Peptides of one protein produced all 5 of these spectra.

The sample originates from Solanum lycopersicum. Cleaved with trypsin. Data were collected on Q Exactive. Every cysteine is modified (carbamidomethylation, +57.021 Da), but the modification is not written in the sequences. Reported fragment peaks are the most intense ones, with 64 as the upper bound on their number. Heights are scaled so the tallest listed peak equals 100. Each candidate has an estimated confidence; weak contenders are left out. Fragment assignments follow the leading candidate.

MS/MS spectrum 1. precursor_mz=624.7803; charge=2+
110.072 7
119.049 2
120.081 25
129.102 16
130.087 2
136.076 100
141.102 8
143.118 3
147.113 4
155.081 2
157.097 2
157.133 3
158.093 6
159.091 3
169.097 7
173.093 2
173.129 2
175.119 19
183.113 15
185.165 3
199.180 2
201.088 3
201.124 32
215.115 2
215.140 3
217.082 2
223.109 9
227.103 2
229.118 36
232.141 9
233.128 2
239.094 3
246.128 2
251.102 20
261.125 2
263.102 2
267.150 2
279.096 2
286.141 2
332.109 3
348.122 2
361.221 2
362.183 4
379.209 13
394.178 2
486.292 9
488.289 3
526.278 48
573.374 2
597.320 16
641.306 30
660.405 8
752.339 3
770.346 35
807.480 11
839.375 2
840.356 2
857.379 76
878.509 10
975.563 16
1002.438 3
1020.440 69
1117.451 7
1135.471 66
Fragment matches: {"y1": 175.12, "y2": 232.14, "y3": 379.21, "y4": 526.28, "y5": 641.31, "y6": 770.35, "y7": 857.38, "y8": 1020.44, "y9": 1135.47, "b2": 229.12, "y1-17": 158.09, "y2-17": 215.12, "y3-17": 362.18, "y6-18": 752.34, "y7-18": 839.38, "y7-17": 840.36, "y8-18": 1002.44, "y9-18": 1117.45, "a2": 201.12, "internal SE": 217.08, "internal YS-28": 223.11, "internal YS": 251.10, "internal DF": 263.10, "internal DY": 279.10, "internal SED": 332.11, "Imm-F": 120.08, "Imm-Y": 136.08}
Likeliest peptide: IDYSEDFFGR (confidence 99%)
Looks chimeric with: SGEPAFSVLVSR, 2+, precursor 624.83. Ions: y3 361.22, y5 573.37, y6 660.41, y8 878.51, y9 975.56

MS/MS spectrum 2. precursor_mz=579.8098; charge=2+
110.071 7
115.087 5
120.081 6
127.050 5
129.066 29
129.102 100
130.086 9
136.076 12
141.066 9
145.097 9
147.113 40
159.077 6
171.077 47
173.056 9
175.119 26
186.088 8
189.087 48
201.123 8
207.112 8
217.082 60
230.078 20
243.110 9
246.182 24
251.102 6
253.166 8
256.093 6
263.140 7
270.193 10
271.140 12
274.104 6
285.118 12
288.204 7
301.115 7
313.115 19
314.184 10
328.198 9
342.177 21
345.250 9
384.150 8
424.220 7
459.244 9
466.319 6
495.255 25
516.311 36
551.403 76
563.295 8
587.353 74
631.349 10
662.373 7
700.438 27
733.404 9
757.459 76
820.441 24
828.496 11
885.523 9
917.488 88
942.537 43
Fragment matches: {"y1": 147.11, "y2": 246.18, "y3": 345.25, "y5": 516.31, "y6": 587.35, "y7": 700.44, "y8": 757.46, "y9": 828.50, "y10": 885.52, "y11": 942.54, "b2": 217.08, "b3": 274.10, "y1-18": 129.10, "y1-17": 130.09, "b3-18": 256.09, "b4-18": 313.12, "b5-18": 384.15, "a2": 189.09, "internal GA": 129.07, "internal DG": 173.06, "internal GGA": 186.09, "internal DGG": 230.08, "internal AGN": 243.11, "internal GNV": 271.14, "internal DGGA": 301.12, "internal AGNV": 342.18}
Likeliest peptide: TDGGAGLAGNVVK (confidence 99%)

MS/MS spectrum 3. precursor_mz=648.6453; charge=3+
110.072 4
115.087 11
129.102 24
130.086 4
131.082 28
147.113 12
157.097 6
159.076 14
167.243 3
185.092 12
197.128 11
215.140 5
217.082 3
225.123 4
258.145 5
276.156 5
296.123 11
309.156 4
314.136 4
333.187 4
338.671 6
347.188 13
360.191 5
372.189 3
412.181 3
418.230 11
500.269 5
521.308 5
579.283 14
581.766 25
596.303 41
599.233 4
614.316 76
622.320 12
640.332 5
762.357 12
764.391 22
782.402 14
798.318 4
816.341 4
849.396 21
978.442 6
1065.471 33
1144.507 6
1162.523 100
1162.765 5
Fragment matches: {"y1": 147.11, "y2": 276.16, "y3": 347.19, "y4": 418.23, "y7": 762.36, "y8": 849.40, "y9": 978.44, "y10": 1065.47, "y11": 1162.52, "y11^2": 581.77, "b4": 500.27, "b5": 614.32, "b7": 782.40, "y1-18": 129.10, "y1-17": 130.09, "y2-18": 258.15, "y11-18": 1144.51, "b2-18": 225.12, "b5-18": 596.30, "b7-18": 764.39, "a2": 215.14, "internal PS-28": 157.10, "internal PS": 185.09, "internal SE": 217.08, "internal PSE-18": 296.12, "internal PSE": 314.14, "internal KEN": 372.19, "internal ENPA": 412.18}
Likeliest peptide: ELKENPAPSESDTQAAEK (confidence 99%)

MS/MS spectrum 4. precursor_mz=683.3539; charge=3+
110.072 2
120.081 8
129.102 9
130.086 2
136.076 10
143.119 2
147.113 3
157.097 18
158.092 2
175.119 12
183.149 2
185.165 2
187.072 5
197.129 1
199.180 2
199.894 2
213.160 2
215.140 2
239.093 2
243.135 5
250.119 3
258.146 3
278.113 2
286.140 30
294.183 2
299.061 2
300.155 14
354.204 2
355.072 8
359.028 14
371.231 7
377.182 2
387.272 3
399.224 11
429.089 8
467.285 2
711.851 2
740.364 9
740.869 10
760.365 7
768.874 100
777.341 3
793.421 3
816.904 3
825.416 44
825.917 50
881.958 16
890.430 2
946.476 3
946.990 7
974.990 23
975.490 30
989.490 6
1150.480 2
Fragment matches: {"y1": 175.12, "y3": 387.27, "y6": 793.42, "y11^2": 711.85, "y12^2": 740.36, "y13^2": 768.87, "y14^2": 825.42, "y15^2": 881.96, "y16^2": 946.48, "y17^2": 974.99, "b2": 157.10, "b3": 286.14, "b4": 399.22, "y1-17": 158.09, "y13-17^2": 760.37, "y14-17^2": 816.90, "a2": 129.10, "a3": 258.15, "a4": 371.23, "internal VL-28": 185.17, "internal GE": 187.07, "internal VL": 213.16, "internal EL-28": 215.14, "internal EL": 243.14, "internal NY-28": 250.12, "internal NY": 278.11, "internal GEL": 300.16, "Imm-Y": 136.08, "y12^2 iso1": 740.87, "y14^2 iso1": 825.92, "y17^2 iso1": 975.49}
Likeliest peptide: VGELIGGSQREENYEVLR (confidence 99%)

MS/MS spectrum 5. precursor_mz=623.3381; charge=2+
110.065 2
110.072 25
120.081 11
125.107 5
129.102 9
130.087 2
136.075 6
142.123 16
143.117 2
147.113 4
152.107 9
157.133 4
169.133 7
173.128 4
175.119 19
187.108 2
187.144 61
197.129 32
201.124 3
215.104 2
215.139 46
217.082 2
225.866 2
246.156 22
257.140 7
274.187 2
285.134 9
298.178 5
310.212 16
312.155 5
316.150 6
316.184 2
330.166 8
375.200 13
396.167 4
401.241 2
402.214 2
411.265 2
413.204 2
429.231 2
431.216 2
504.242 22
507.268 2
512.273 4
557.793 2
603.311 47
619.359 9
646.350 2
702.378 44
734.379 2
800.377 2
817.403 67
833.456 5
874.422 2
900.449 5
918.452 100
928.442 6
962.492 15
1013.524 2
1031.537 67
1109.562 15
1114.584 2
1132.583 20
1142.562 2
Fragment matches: {"y1": 175.12, "y2": 246.16, "y3": 375.20, "y4": 504.24, "y5": 603.31, "y6": 702.38, "y7": 817.40, "y8": 918.45, "y9": 1031.54, "y10": 1132.58, "b2": 215.14, "y7-17": 800.38, "y8-18": 900.45, "y9-18": 1013.52, "y9-18^2": 507.27, "y10-18": 1114.58, "y10-18^2": 557.79, "b2-18": 197.13, "b3-18": 310.21, "b4-18": 411.27, "a2": 187.14, "internal DV-28": 187.11, "internal DV": 215.10, "internal TD": 217.08, "internal TLT-18": 298.18, "internal LTD-18": 312.16, "internal TDV": 316.15, "internal TLT": 316.18, "internal LTD": 330.17, "internal TLTD": 431.22}
Likeliest peptide: LTLTDVVEEAR (confidence 99%)
Looks chimeric with: HFEVDLSPFR, 2+, precursor 623.81. Ions: b2 285.13, y5 619.36, y6 734.38, y7 833.46, y8 962.49, y9 1109.56

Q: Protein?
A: asparagine--tRNA ligase (A0A3Q7IKX3).

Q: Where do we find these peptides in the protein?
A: LTLTDVVEEAR (453-463), TDGGAGLAGNVVK (477-489), ELKENPAPSESDTQAAEK (658-675), IDYSEDFFGR (748-757), VGELIGGSQREENYEVLR (942-959).

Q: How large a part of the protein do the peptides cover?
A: The covered part amounts to 70 of 1021 residues (7%).